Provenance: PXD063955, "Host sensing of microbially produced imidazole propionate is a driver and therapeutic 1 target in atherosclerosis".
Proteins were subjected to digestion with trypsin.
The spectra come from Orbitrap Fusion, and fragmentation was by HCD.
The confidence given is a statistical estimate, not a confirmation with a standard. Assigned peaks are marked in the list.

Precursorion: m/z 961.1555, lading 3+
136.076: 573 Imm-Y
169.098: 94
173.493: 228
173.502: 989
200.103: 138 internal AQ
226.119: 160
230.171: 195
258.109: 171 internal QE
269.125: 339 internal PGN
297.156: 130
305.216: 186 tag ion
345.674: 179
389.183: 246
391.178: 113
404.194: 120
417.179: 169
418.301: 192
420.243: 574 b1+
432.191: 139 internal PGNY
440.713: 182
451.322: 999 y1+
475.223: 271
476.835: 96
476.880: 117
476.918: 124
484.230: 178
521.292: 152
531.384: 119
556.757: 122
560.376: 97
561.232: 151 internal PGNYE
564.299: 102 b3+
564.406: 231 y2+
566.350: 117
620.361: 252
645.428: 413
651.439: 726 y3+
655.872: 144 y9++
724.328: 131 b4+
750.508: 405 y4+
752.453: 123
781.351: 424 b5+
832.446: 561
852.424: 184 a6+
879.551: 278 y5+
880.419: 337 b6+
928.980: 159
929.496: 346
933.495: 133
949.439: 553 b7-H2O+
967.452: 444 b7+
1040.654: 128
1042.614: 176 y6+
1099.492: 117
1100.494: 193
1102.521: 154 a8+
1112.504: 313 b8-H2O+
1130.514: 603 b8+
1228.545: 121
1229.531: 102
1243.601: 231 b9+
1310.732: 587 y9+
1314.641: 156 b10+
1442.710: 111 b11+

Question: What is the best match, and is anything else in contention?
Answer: (tmtpro)-N(deam)GSC(cam)GVSYIAQEPGNYEVSIK(tmtpro) (99%)

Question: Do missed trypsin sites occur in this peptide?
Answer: None were missed.